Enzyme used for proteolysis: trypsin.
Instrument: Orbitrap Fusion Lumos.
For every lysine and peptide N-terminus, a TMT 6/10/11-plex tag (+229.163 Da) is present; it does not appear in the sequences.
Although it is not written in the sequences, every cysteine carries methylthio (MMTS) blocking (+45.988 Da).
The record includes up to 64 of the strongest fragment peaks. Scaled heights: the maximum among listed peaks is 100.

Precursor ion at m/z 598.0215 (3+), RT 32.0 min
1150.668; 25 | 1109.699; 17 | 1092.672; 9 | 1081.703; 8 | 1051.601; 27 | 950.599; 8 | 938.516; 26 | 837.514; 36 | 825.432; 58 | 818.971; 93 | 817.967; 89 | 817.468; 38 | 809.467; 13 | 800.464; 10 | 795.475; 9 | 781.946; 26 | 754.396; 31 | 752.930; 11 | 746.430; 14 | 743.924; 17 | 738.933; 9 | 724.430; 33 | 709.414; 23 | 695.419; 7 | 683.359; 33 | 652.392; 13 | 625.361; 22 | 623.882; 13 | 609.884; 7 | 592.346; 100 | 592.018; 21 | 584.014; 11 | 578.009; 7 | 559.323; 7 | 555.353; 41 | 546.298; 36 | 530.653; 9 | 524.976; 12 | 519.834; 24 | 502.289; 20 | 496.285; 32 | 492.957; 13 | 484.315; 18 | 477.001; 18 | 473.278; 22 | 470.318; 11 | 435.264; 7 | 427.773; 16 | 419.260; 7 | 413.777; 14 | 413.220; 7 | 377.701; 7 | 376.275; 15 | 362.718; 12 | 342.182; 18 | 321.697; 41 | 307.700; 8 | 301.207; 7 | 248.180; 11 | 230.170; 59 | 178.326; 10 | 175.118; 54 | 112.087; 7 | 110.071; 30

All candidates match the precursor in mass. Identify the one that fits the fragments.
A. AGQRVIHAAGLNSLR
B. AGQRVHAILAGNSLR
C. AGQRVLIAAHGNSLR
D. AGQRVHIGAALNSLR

AGQRVLIAAHGNSLR (C).

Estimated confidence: high
What each peak is: 110.071 imm. H; 112.087 imm. R-NH3; 175.118 y(1); 230.170 tag ion; 301.207 b(1); 321.697 b(4)++; 342.182 y(6)++; 362.718 b(5)-NH3++; 377.701 y(7)++; 413.220 y(8)++; 419.260 b(6)-NH3++; 427.773 b(6)++; 484.315 b(7)++; 519.834 b(8)++; 546.298 y(5); 555.353 b(9)++; 592.018 prec-H2O+++; 592.346 prec-NH3+++; 623.882 b(10)++; 625.361 b(4)-NH3; 652.392 b(11)++; 683.359 y(6); 709.414 b(12)++; 724.430 b(5)-NH3; 743.924 b(13)-H2O++; 746.430 y(14)++; 752.930 b(13)++; 754.396 y(7); 800.464 b(14)-H2O++; 809.467 b(14)++; 825.432 y(8); 837.514 b(6)-NH3; 938.516 y(9); 950.599 b(7)-NH3; 1051.601 y(10); 1081.703 a(9); 1092.672 b(9)-NH3; 1109.699 b(9); 1150.668 y(11)